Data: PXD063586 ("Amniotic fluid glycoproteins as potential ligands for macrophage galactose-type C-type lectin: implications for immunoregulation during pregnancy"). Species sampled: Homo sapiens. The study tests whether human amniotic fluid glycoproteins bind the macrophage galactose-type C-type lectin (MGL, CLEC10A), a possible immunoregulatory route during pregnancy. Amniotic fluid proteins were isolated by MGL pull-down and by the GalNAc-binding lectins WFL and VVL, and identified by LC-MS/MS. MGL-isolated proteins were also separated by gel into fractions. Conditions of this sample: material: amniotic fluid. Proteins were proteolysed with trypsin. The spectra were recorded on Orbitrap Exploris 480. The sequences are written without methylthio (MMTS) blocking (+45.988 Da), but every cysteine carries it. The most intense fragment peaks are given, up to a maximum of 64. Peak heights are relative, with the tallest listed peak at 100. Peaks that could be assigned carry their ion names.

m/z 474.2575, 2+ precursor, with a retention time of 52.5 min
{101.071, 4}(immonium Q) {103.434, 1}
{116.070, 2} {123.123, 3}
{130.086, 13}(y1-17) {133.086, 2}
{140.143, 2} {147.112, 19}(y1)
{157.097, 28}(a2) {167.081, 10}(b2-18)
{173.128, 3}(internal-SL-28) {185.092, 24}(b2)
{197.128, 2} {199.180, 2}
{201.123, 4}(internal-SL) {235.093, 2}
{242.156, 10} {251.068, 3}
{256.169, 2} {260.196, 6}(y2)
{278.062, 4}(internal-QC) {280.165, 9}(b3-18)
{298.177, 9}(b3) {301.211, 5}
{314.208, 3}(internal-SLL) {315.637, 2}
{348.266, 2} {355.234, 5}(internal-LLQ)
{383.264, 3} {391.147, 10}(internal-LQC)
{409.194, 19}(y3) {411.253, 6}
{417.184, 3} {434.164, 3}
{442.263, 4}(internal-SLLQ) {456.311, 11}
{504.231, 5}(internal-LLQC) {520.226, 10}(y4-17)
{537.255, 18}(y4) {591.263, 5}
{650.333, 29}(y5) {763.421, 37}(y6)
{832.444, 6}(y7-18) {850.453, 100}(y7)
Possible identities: {"PSLLQCLK": "99%"}
PTMs: only the fixed ones
Formula: C41H74N10O11S2
Calculated monoisotopic mass: 946.4980 Da
Precursor error: +2.6 ppm
Share of listed intensity explained: 84%
Bond coverage: 7 of 7
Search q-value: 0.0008
Protein: Trypsin (P00761)
Residues: 140-147
Protein's organism: Sus scrofa
Observed mass: 946.500 Da
Termini: one end was not made by the enzyme